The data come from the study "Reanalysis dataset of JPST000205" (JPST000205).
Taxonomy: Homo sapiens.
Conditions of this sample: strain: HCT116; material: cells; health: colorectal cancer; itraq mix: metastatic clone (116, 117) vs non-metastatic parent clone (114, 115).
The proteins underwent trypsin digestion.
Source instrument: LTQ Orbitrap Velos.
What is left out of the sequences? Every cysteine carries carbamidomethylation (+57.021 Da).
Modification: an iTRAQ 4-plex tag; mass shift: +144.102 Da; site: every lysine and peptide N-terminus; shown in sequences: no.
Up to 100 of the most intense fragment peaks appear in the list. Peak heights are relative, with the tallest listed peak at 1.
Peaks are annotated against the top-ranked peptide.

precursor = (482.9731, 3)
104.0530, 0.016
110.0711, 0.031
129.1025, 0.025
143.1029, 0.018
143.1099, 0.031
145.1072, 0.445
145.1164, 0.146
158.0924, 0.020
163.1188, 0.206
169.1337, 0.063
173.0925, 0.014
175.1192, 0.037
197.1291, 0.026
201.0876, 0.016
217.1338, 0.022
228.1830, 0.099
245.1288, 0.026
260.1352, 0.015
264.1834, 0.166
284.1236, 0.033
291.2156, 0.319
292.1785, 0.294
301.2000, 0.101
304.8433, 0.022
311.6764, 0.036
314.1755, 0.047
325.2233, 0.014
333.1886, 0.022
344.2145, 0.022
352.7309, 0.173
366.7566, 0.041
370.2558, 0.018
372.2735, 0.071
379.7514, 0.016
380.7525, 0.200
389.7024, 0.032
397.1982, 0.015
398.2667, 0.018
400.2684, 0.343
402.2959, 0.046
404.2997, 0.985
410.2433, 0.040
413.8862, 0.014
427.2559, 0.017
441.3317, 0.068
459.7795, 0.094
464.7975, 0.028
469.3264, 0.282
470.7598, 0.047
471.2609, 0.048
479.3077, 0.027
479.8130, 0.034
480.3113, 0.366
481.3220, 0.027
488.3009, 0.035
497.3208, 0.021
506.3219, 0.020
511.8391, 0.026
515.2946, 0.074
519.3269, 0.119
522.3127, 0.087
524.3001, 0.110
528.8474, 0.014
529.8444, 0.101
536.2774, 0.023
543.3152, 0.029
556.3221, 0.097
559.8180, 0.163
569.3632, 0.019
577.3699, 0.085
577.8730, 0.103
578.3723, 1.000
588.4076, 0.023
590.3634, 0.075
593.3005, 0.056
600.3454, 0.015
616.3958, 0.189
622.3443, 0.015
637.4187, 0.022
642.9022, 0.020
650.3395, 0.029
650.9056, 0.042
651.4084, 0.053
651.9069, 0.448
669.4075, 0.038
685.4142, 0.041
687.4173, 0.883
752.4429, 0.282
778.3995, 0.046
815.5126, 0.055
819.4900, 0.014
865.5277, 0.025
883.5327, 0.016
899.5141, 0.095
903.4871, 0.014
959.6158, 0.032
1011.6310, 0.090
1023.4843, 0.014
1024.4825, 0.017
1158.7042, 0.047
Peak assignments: 145.1072 -> whole tag, 169.1337 -> internal PV-CO, 197.1291 -> internal PV, 264.1834 -> a_1, 284.1236 -> internal PAD, 291.2156 -> y_1, 292.1785 -> b_1, 344.2145 -> y_5++, 370.2558 -> internal KP, 372.2735 -> internal VK, 380.7525 -> b_4++, 404.2997 -> y_2, 464.7975 -> b_6++, 469.3264 -> internal PVK, 480.3113 -> y_6++, 488.3009 -> b_3, 519.3269 -> y_3, 522.3127 -> b_7++, 529.8444 -> y_7++, 556.3221 -> internal KPAD, 569.3632 -> y_8-H2O++, 578.3723 -> y_8++, 590.3634 -> y_4, 637.4187 -> internal PVKPA, 669.4075 -> y_5-H2O, 687.4173 -> y_5, 752.4429 -> internal PVKPAD, 959.6158 -> y_6
Top hit: FPVKPADLK
Match probability: 0.99
Alternative assignments: none found
PTMs: only the fixed ones
Molecular formula: C61[13C]9H115N14[15N]3O15
Precursor mass error: +0.2 ppm
Share of listed intensity explained: 60%
Cleavages seen: 8 of 8
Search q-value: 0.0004
From protein: Cullin-4B (CUL4B, Q13620)
Taxon: Homo sapiens
Precursor neutral mass: 1445.897 Da